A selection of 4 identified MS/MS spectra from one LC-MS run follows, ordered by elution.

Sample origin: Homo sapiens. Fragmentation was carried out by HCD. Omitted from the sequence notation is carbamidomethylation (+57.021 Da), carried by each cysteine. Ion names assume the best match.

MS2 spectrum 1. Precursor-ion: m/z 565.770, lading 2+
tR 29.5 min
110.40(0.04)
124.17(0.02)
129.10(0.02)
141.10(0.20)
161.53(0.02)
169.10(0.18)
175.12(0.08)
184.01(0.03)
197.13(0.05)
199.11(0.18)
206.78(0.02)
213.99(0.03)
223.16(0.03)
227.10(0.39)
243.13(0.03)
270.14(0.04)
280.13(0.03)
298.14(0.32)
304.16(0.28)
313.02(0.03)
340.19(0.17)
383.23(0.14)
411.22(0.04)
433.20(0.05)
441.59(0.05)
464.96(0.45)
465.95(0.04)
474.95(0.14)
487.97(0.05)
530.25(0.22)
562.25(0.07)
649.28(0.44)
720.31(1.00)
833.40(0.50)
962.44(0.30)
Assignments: 175.12 y1, 304.16 y2, 433.20 y3, 562.25 y4, 649.28 y5, 720.31 y6, 833.40 y7, 962.44 y8, 530.25 y9++, 169.10 b2, 298.14 b3, 411.22 b4, 280.13 b3-H2O, 141.10 a2, 270.14 a3, 383.23 a4, 199.11 int. PE-CO, 227.10 int. PE, 243.13 int. EI, 340.19 int. PEI
Putative IDs:
* APEIASEEER	0.99
Theoretical neutral mass: 1129.5251 Da
Species: Homo sapiens
Order not shown by the fragments: none

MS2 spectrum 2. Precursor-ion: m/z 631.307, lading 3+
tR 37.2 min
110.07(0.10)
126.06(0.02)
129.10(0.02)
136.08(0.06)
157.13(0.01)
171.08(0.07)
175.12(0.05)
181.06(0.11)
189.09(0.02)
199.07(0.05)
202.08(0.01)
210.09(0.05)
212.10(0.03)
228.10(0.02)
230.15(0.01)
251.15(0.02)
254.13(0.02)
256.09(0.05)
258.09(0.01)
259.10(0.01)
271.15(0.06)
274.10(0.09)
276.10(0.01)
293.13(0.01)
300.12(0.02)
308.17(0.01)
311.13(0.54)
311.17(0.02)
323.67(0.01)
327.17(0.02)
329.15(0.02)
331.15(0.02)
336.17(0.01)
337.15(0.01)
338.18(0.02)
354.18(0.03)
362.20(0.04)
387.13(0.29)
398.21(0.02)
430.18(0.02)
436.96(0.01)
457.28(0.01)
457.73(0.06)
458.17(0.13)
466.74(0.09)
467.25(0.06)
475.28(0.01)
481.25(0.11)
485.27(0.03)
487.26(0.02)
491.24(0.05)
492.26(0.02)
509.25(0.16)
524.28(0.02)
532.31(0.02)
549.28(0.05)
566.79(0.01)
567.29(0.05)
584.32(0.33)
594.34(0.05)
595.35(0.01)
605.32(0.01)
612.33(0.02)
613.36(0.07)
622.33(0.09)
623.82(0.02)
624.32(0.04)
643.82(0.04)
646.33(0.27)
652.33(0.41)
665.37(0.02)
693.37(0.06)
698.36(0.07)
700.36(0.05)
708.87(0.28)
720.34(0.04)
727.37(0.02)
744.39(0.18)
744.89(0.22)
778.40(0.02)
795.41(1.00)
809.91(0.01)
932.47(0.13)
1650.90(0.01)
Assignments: 175.12 y1, 487.26 y4, 584.32 y5, 698.36 y6, 795.41 y7, 398.21 y7++, 932.47 y8, 466.74 y8++, 566.79 y10++, 623.82 y11++, 652.33 y12++, 708.87 y13++, 744.39 y14++, 809.91 y15++, 274.10 b3, 567.29 y5-NH3, 457.73 y8-H2O++, 700.36 y13-NH3++, 199.07 b2-H2O, 256.09 b3-H2O, 387.13 b4-H2O, 458.17 b5-H2O, 189.09 a2, 202.08 int. NS, 212.10 int. PN, 251.15 int. LH, 258.09 int. SGM-H2O, 259.10 int. GNS, 276.10 int. SGM, 338.18 int. SLH, 110.07 Imm-H, 744.89 y14++ isotope
Putative IDs:
* Q[Deamidated]SGMALGNSLHPNPPQSR	0.99
Theoretical neutral mass: 1890.9006 Da
Species: Homo sapiens
Order not shown by the fragments: Q1-G3, S9-L10, P15-S17

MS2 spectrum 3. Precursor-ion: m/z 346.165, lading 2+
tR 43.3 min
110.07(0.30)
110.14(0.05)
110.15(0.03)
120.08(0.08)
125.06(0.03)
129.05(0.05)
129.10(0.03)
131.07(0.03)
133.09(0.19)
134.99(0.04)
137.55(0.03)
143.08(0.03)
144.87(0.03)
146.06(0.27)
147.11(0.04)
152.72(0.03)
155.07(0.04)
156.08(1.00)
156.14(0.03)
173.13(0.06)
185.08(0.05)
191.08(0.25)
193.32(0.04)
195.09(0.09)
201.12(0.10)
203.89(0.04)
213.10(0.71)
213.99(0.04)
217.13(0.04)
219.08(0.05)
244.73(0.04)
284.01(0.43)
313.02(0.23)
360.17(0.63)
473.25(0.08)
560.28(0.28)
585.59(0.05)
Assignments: 156.08 y1, 213.10 y2, 360.17 y3, 473.25 y4, 560.28 y5, 219.08 b2, 195.09 y2-H2O, 191.08 a2, 173.13 int. SI-CO, 201.12 int. SI, 110.07 Imm-H, 120.08 Imm-F
Putative IDs:
* MSIFGH	0.98
Theoretical neutral mass: 690.3159 Da
Order not shown by the fragments: none

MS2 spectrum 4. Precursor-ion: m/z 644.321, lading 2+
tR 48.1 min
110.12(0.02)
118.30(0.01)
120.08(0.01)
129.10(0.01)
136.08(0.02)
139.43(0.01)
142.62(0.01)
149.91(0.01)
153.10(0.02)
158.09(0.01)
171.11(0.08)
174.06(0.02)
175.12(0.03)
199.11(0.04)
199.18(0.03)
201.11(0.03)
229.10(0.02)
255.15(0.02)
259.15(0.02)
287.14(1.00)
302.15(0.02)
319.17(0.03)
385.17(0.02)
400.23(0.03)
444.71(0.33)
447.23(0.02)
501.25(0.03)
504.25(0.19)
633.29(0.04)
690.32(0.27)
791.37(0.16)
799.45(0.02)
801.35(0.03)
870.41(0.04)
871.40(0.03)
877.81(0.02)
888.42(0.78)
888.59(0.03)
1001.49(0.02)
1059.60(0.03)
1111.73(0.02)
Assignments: 175.12 y1, 319.17 y3, 447.23 y4, 504.25 y5, 633.29 y6, 690.32 y7, 791.37 y8, 888.42 y9, 444.71 y9++, 501.25 y10++, 174.06 b1, 287.14 b2, 400.23 b3, 158.09 y1-NH3, 302.15 y3-NH3, 870.41 y9-H2O, 871.40 y9-NH3, 259.15 a2, 171.11 int. PT-CO, 199.11 int. PT, 385.17 int. PTGE
Putative IDs:
* [Acetyl]-MLLPTGEGQSGR	0.99
Theoretical neutral mass: 1286.6289 Da
Species: Homo sapiens
Order not shown by the fragments: S10-G11